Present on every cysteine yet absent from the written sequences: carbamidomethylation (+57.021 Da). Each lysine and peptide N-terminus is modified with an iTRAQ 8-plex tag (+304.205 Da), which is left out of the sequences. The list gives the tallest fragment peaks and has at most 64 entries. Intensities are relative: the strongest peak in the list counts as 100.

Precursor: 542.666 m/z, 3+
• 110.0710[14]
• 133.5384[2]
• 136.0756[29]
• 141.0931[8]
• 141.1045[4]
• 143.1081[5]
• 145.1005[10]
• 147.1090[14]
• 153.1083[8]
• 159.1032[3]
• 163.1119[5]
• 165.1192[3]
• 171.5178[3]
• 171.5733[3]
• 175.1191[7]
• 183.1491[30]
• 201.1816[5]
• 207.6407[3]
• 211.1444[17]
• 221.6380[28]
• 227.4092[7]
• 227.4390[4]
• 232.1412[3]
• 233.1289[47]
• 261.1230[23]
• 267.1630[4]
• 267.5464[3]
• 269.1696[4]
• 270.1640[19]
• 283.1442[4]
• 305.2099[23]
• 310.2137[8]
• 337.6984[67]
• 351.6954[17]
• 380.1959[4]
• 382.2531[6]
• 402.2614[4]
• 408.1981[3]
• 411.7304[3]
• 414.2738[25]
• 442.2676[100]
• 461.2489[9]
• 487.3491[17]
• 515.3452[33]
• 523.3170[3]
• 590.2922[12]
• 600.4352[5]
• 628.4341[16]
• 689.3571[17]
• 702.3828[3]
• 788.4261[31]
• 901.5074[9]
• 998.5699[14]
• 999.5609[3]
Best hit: PLIPIVVEQTGR
Certainty: 99%
Not ruled out: none
Modifications: only the fixed ones | Formula: C67[13C]7H128N19[15N]O20 | Calculated monoisotopic mass: 1624.9819 Da | Explained intensity: 25% | Bond coverage: 10 of 11 | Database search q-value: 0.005 | Protein match: ATP-dependent Clp protease proteolytic subunit (CLPP, A0A452FS09) | Organism: Capra hircus | Neutral mass: 1624.976 Da
Ion assignments:
175.1191,y1+
232.1412,y2+
310.2137,int PIV
402.2614,b1+
461.2489,y4+
487.3491,a2+
515.3452,b2+
590.2922,y5+
600.4352,a3+
628.4341,b3+
689.3571,y6+
788.4261,y7+
901.5074,y8+
998.5699,y9+

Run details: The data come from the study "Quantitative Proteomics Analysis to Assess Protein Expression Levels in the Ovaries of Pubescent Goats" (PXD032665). Source species: Capra hircus. Ovarian proteins extracted, trypsin digested, iTRAQ labelled and pooled; Easy-nLC 1200 C18 nano-LC (60 min gradient) coupled to Orbitrap Exploris 480, nano-ESI positive, data-dependent acquisition with HCD. Conditions of this sample: strain: Anhui white goat; material: ovary; itraq mix: prepubertal and pubertal ovaries. Peptides were generated by digestion with trypsin.